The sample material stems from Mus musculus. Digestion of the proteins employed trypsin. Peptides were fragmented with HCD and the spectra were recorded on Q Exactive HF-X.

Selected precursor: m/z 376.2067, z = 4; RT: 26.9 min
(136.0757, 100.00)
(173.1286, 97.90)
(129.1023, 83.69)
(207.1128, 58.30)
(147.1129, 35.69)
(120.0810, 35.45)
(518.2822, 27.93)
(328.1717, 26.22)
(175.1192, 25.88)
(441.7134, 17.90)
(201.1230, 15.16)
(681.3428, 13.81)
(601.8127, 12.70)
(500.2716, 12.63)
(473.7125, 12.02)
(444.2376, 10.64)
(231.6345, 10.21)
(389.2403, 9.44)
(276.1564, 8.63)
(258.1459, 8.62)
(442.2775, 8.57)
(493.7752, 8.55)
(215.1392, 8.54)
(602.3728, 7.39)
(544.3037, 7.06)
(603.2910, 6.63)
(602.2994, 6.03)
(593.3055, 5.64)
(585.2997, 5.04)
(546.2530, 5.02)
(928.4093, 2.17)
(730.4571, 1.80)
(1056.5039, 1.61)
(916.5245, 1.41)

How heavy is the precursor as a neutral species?
Result 1500.798 Da; calc: (m/z − 1.00728) × 4.

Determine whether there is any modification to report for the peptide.
No modifications to list.

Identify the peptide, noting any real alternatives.
SLVDGNGEKPVMKK
Probability correct: 0.99

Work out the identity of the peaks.
129.1023: y1-H2O
147.1129: y1
173.1286: a2
201.1230: b2
441.7134: b9-H2O++
544.3037: y10++
593.3055: y11-NH3++
601.8127: y11++
602.3728: y5
730.4571: y6
916.5245: y8

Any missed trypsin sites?
The sequence shows 1: after K13.

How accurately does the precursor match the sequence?
The deviation from the calculated m/z of 376.2065 is +0.5 ppm.

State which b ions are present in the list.
b2.